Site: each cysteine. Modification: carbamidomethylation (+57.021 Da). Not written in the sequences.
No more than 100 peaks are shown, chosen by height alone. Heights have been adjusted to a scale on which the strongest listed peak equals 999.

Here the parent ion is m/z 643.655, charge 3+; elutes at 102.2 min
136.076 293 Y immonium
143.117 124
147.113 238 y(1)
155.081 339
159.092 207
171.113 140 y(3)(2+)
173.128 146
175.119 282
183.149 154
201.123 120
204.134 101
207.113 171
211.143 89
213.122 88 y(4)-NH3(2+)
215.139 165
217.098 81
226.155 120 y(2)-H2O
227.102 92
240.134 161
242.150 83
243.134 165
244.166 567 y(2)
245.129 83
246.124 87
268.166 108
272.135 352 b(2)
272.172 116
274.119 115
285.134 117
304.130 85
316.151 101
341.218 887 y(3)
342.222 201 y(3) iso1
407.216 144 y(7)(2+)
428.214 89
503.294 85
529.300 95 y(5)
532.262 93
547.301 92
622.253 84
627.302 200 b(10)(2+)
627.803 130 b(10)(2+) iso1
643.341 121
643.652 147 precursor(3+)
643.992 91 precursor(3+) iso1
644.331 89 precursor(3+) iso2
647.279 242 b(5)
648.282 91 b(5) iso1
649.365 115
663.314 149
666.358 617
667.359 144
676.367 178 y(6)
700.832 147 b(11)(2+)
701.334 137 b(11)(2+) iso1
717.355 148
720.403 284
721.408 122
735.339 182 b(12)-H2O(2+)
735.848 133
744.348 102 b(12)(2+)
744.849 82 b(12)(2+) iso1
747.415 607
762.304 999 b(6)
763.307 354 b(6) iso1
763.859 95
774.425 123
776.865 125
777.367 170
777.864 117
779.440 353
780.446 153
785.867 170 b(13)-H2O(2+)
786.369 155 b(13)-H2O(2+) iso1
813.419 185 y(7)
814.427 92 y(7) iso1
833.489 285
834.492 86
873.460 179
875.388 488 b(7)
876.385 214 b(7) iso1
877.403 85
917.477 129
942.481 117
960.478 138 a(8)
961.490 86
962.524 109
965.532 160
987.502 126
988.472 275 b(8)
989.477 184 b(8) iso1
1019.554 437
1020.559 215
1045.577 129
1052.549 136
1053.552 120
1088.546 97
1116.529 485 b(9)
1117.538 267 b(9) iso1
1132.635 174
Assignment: RDPYDDILQHFSTPPK (prob. 50%); or RDPYDDLLQHFSTPPK (prob. 50%)
Leucine and isoleucine cannot be told apart here.

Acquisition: Sample organism: Glycine max. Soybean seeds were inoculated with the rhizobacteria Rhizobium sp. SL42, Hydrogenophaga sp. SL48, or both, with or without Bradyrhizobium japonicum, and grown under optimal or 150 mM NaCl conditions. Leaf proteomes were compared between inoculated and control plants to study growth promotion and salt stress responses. The peptides come from proteins digested with trypsin. For these measurements the instrument was Q Exactive HF.